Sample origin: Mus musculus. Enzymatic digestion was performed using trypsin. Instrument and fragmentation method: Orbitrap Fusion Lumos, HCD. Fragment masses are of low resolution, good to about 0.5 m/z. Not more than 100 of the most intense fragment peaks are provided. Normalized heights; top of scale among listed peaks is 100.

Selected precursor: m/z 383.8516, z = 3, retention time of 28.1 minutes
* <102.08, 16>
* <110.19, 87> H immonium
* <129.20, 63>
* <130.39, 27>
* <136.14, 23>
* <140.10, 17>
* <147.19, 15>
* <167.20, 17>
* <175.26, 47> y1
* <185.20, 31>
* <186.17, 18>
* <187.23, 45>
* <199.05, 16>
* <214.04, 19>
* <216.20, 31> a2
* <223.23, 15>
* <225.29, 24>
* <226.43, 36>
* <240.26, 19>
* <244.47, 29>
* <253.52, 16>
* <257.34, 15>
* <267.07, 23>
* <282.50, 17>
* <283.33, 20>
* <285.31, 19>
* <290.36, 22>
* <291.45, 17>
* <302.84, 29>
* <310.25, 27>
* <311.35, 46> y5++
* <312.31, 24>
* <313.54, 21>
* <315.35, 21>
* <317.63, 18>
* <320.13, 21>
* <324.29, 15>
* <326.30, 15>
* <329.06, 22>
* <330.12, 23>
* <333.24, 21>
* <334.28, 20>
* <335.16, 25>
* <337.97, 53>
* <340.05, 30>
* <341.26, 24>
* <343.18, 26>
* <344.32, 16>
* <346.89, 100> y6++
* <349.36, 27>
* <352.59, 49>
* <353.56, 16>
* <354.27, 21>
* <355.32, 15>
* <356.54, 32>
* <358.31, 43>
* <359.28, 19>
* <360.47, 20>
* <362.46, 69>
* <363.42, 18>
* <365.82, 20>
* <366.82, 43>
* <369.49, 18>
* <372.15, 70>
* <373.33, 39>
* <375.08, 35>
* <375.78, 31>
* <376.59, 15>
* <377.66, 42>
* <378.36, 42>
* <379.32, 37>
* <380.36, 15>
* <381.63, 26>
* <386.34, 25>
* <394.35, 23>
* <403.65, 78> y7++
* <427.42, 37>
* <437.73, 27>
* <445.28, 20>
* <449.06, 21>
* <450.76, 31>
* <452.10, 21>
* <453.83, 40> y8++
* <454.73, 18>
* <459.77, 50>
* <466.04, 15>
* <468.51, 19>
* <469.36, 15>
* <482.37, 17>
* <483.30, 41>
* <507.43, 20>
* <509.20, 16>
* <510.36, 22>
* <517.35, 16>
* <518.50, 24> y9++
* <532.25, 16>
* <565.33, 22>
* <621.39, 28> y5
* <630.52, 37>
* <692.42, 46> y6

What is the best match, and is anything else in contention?
NETLAGDHHR
Probability: 99%

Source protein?
Synaptotagmin-15 (Syt15, Q8C6N3), residues 250 to 259.

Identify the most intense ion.
m/z 346.89 corresponds to y6++, i.e. the last 6 residues (AGDHHR), charge 2+.

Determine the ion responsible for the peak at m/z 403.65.
Assignment for m/z 403.65: y7++, i.e. the last 7 residues (LAGDHHR), charge 2+.